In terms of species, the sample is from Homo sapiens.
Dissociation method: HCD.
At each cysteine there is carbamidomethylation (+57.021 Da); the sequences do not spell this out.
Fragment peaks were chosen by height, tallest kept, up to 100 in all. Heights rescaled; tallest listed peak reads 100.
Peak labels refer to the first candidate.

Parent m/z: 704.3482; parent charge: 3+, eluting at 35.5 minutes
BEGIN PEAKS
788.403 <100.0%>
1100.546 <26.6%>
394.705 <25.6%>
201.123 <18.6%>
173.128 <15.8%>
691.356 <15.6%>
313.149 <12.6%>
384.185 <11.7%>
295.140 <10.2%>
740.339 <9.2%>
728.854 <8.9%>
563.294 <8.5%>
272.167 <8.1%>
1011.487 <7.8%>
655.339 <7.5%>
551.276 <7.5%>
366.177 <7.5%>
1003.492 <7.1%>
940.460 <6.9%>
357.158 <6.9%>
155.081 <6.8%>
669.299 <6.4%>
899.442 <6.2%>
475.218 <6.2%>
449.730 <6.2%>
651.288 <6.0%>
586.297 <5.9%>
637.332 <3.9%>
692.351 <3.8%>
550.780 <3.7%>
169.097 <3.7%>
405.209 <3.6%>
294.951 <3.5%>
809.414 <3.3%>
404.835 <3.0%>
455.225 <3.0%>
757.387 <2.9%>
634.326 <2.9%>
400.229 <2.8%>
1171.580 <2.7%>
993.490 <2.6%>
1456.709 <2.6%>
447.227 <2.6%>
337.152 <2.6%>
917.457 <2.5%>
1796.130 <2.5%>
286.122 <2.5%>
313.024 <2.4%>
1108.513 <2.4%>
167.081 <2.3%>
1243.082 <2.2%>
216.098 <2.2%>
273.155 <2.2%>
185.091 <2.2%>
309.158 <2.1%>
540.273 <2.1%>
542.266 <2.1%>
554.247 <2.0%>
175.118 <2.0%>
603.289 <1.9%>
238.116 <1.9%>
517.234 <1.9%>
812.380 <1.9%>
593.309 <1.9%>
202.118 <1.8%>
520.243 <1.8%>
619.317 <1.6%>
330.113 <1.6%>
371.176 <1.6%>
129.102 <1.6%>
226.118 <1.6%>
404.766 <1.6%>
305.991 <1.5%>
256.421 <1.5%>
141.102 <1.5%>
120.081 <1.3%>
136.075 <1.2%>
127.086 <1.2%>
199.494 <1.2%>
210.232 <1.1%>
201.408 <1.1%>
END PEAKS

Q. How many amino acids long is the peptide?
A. 21 residues.

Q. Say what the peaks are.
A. y1 +R (175.118); y2 +P (272.167); y3 +Q (400.229); y4 +Y (563.294); y5 +A (634.326); y6 +G (691.356); y7 +P (788.403); y7^2 (394.705); y9 +SQ (1003.492); y10 +P (1100.546); y10^2 (550.780); y11 +A (1171.580); y11^2 (586.297); y14 +PGM (1456.709); y14^2 (728.854); b2 +TV (201.123); b7 (655.339); b9 +PG (809.414); b10 +M (940.460); b11 +A (1011.487); y5-NH3^2 (309.158); y8-NH3 (899.442); y10-NH3^2 (542.266); b7-H2O (637.332); b11-H2O (993.490); a2 (173.128); PG-CO internal (127.086); AP-CO internal (141.102); PG internal (155.081); PS-H2O internal (167.081); AP internal (169.097); PS internal (185.091); SQ internal (216.098); QP internal (226.118); PGM internal (286.122); SQP-H2O internal (295.140); SQP internal (313.149); PGMA internal (357.158); PASQ internal (384.185); Y immonium (136.075)

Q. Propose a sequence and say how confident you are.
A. TVAPASQPGMAPSQPGAYQPR [99%]

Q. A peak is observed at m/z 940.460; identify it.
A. That's b10 at m/z 940.460, in other words the first 10 residues (TVAPASQPGM), charge 1+.

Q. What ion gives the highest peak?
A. m/z 788.403 is identified as y7, representing the last 7 residues (PGAYQPR), charge 1+.

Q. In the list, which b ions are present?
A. b2, b7, b9, b10 and b11.